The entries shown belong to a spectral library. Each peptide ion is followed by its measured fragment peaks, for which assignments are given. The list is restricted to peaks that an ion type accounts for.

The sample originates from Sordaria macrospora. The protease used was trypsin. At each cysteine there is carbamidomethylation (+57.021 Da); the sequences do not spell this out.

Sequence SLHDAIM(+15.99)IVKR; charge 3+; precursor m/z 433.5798
110.07,453 [immonium H] 173.13,655 [a2] 175.12,225 [y1] 187.07,30 [int(DA)] 201.12,66 [b2]
253.09,195 [int(HD)] 303.21,180 [y2] 320.17,69 [b3-H2O] 324.13,81 [int(HDA)] 338.18,73 [b3]
388.25,33 [y6++] 402.28,413 [y3] 404.57,32 [y10+++] 437.21,144 [int(LHDA)] 453.21,72 [b4]
515.37,402 [y4] 524.25,196 [b5] 598.40,366 [y5-CH4SO] 637.33,161 [b6] 662.40,216 [y5]
711.49,51 [y6-CH4SO] 782.53,85 [y7-CH4SO] 784.36,54 [b7] 846.52,52 [y7] 961.55,278 [y8]
1034.61,356 [y9-CH4SO] 1098.61,1000 [y9]
How sure: 0.99

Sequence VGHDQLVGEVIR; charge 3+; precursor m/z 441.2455
110.07,54 [immonium H] 129.10,48 [a2] 159.08,27 [int(GE-CO)] 175.12,142 [y1] 185.16,45 [int(LV-CO)]
187.07,43 [int(GE)] 213.16,27 [int(LV)] 253.09,27 [int(HD)] 271.18,48 [y2-NH3] 286.14,58 [int(VGE)]
288.20,56 [y2] 294.15,39 [b3] 387.27,173 [y3] 398.24,62 [int(QLVG)] 409.18,27 [b4]
438.17,38 [int(GHDQ)] 516.31,92 [y4] 537.24,187 [b5] 573.34,1000 [y5] 622.33,250 [a6]
632.32,31 [b6-H2O] 633.30,82 [b6-NH3] 650.33,378 [b6] 672.40,168 [y6]
How sure: 0.99

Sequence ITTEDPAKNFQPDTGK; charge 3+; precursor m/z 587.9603
129.10,401 [y1-H2O] 130.09,145 [y1-NH3] 147.11,150 [y1] 187.14,502 [a2] 197.13,159 [b2-H2O]
204.13,174 [y2] 215.14,349 [b2] 305.18,470 [y3] 346.12,142 [int(TED)] 517.26,1000 [y5]
593.29,204 [y11-NH3++] 601.81,187 [y11++] 686.36,282 [int(PAKNFQ)] 792.39,202 [y7] 906.43,271 [y8]
1202.61,121 [y11] 1203.61,135 [y11 iso1]
How sure: 0.99

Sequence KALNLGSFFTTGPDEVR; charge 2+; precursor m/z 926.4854
175.12,61 [y1] 200.14,51 [b2] 228.13,61 [int(LN)] 274.19,120 [y2] 295.21,76 [b3-H2O]
299.17,37 [int(ALN)] 313.22,96 [b3] 403.23,116 [y3] 410.24,184 [b4-NH3] 427.27,33 [b4]
512.36,74 [a5] 523.33,95 [b5-NH3] 540.35,125 [b5] 597.37,33 [b6] 615.31,56 [y5]
672.33,160 [y6] 773.38,134 [y7] 831.47,39 [b8] 874.43,207 [y8] 978.54,39 [b9]
1021.50,296 [y9] 1079.59,30 [b10] 1168.56,253 [y10] 1180.63,36 [b11] 1255.59,297 [y11]
1294.61,41 [y12-H2O] 1312.62,1000 [y12] 1425.70,354 [y13] 1449.74,56 [b14] 1539.74,328 [y14]
1578.76,44 [b15] 1652.84,142 [y15] 1723.86,108 [y16]
How sure: 0.99

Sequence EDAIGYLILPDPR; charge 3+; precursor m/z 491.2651
136.08,32 [immonium Y] 175.12,68 [y1] 193.10,14 [int(GY-CO)] 199.18,27 [int(LI-CO)] 213.09,31 [int(PD)]
221.09,21 [int(GY)] 227.17,19 [int(LI)] 254.16,15 [y2-H2O] 255.15,26 [y2-NH3] 272.17,1000 [y2]
316.11,16 [b3] 326.17,11 [int(LPD)] 334.18,53 [int(IGY)] 405.21,21 [int(AIGY)] 411.19,28 [b4-H2O]
429.20,13 [b4] 447.26,18 [int(IGYL)] 468.21,73 [b5-H2O] 484.25,198 [y4] 486.22,12 [b5]
597.34,80 [y5] 621.29,16 [a6] 631.27,62 [b6-H2O] 649.28,72 [b6] 710.42,50 [y6]
734.37,22 [a7] 744.35,33 [b7-H2O] 762.37,61 [b7]
How sure: 0.99